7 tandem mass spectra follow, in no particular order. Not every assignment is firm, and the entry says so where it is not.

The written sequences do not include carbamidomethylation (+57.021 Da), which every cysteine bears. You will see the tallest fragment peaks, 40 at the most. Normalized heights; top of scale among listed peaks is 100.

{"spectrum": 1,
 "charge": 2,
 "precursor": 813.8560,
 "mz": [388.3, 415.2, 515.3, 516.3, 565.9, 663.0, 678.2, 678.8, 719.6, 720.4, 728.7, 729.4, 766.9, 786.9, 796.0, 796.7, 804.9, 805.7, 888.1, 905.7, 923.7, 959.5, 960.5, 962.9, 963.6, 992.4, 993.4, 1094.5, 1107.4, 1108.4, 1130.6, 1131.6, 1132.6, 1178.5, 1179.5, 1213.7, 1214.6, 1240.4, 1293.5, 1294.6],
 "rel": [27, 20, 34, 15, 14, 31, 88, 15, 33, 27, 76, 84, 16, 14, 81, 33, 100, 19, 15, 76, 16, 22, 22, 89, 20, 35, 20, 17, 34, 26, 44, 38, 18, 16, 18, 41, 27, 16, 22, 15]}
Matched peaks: none made
Proposed peptide: no reliable match
Precursor neutral mass: 1625.697 Da

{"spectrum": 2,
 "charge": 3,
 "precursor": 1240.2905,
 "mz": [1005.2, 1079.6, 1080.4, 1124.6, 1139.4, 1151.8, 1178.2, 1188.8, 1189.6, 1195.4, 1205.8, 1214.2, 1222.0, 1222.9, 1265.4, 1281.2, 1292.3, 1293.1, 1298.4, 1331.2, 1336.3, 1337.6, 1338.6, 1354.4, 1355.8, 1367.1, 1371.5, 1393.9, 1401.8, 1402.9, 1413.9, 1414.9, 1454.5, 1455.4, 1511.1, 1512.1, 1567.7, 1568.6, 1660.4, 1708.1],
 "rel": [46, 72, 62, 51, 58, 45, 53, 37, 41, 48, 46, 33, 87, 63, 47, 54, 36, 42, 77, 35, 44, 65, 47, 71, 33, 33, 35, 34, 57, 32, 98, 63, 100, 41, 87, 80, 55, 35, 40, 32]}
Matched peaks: 1189.6 [y12], 1139.4 [y23^2+], 1281.2 [y26^2+], 1454.5 [y29^2+], 1511.1 [y30^2+], 1567.7 [y31^2+], 1660.4 [y33^2+], 1331.2 [b26^2+], 1367.1 [b27^2+]
Proposed peptide: TNALNAILFEALAVALHHASATN[+0.9840]NAMAATGPDAANDR, probability 20%; else TNALNAILFEALAVALHHASATNN[+0.9840]AMAATGPDAANDR, probability 10%; else something unlisted, probability 70%
Precursor neutral mass: 3717.850 Da

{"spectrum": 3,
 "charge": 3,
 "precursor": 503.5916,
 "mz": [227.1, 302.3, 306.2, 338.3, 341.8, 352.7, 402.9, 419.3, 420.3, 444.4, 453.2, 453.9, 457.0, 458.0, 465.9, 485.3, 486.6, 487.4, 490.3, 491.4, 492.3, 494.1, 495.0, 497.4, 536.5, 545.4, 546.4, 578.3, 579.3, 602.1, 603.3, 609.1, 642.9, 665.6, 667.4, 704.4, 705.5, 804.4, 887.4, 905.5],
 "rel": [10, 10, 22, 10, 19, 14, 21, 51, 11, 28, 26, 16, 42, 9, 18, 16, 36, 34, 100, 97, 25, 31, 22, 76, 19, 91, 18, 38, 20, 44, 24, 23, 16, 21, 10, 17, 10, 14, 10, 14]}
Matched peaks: 306.2 [y2], 419.3 [y3], 490.3 [y4], 603.3 [y5], 302.3 [y5^2+], 704.4 [y6], 352.7 [y6^2+], 465.9 [y8^2+], 578.3 [b4], 338.3 [b5^2+], 804.4 [b6], 402.9 [b6^2+], 905.5 [b7], 453.2 [b7^2+], 545.4 [b9^2+], 602.1 [b10^2+], 887.4 [b7-18], 444.4 [b7-18^2+], 536.5 [b9-18^2+], 667.4 [b11^2+ or y11-18^2+], 497.4 [precursor-18^3+], 420.3 [y3 M+1], 705.5 [y6 M+1]
Proposed peptide: REEYPETLALMR with an M+1 precursor, probability 99%
Mods: none
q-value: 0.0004
Precursor neutral mass: 1507.753 Da (M+1 peak)

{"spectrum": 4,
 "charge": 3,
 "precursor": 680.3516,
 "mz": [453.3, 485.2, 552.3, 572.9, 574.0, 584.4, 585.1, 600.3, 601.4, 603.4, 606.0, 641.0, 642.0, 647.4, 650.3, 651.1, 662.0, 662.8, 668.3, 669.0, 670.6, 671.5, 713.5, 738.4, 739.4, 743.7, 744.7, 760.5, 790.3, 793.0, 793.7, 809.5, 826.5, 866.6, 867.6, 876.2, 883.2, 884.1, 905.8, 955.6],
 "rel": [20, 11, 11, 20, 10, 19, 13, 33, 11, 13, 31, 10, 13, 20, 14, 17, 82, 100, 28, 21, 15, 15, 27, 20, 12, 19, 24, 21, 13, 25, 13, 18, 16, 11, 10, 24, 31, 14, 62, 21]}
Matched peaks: 453.3 [y3], 552.3 [y4], 738.4 [y6], 809.5 [y7], 641.0 [y12^2+], 650.3 [b13^2+], 743.7 [b15^2+], 793.0 [b16^2+], 866.6 [b17^2+], 606.0 [b12-18^2+]
Proposed peptide: LAELSNETGLSLADAVFMR with an M+2 precursor, probability 90%
Mods: none
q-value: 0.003
Precursor neutral mass: 2038.033 Da (M+2 peak)

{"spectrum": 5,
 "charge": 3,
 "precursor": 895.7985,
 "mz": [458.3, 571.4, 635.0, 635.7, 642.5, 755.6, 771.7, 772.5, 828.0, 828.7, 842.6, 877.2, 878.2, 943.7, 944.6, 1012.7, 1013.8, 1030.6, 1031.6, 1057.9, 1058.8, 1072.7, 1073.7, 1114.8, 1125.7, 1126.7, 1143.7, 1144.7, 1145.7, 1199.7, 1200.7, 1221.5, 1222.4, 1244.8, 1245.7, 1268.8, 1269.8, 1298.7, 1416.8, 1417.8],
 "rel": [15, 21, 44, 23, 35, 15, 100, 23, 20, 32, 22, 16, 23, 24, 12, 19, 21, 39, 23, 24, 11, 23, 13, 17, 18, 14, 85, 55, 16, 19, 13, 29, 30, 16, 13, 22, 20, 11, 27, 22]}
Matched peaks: 458.3 [y4], 571.4 [y5], 642.5 [y6], 755.6 [y7], 842.6 [y8], 943.7 [y9], 1072.7 [y10], 1268.8 [y12], 635.0 [y12^2+], 771.7 [y15^2+], 828.0 [y16^2+], 1030.6 [b9], 1143.7 [b10], 1244.8 [b11], 1416.8 [b13], 1057.9 [b20^2+], 1125.7 [b10-18], 1221.5 [b23^2+ or y23^2+], 944.6 [y9 M+1], 1031.6 [b9 M+1], 1073.7 [y10 M+1], 1126.7 [b10-18 M+1], 1144.7 [b10 M+1], 1245.7 [b11 M+1], 1417.8 [b13 M+1]
Proposed peptide: IELETDDTLITGDPVETSLALDVPK with an M+1 precursor, probability 99%
Mods: none
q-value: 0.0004
Precursor neutral mass: 2684.374 Da (M+1 peak)

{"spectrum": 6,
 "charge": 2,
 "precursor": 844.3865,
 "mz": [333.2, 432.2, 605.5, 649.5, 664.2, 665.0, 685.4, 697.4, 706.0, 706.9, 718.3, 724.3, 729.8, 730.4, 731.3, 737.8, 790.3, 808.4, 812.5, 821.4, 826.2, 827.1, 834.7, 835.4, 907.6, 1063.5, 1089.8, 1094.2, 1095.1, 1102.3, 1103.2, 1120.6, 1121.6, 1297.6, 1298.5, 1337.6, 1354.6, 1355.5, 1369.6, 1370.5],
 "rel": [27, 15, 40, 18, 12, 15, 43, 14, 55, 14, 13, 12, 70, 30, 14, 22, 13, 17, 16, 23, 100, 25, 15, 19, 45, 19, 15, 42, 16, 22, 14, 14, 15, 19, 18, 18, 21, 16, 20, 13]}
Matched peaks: 333.2 [y2], 432.2 [y3], 821.4 [y7], 1063.5 [y9], 1297.6 [y11], 649.5 [y11^2+], 706.0 [y12^2+], 1354.6 [b12], 1337.6 [b12-17], 1298.5 [y11 M+1], 1355.5 [b12 M+1]
Proposed peptide: FELSM[+15.9949]NQCSAAVWK with an M+1 precursor, probability 99%
Mods: oxidation on M5
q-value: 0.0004
Precursor neutral mass: 1686.758 Da (M+1 peak)

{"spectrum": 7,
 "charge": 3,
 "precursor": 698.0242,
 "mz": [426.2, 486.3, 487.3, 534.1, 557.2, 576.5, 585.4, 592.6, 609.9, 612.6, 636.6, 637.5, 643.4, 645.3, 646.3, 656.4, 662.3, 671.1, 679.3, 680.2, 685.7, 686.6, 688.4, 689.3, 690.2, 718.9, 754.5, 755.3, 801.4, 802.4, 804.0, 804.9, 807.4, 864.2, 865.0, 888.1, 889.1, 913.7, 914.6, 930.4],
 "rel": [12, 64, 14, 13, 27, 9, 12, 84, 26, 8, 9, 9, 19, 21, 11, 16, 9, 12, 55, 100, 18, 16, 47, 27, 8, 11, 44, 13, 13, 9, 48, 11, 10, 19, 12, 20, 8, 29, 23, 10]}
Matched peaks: 426.2 [y3], 557.2 [y4], 688.4 [y5], 801.4 [y6], 864.2 [y14^2+], 913.7 [y15^2+], 645.3 [b11^2+], 636.6 [y10^2+ or b11-18^2+], 689.3 [y5 M+1]
Proposed peptide: YTVNNVKDLELLMMHNR with an M+2 precursor, probability 99%
Mods: none
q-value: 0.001
Precursor neutral mass: 2091.051 Da (M+2 peak)

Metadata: Organism of origin: Chlamydomonas reinhardtii. Protein digestion was performed with trypsin. The fragment scans are low resolution (about ±0.5 m/z).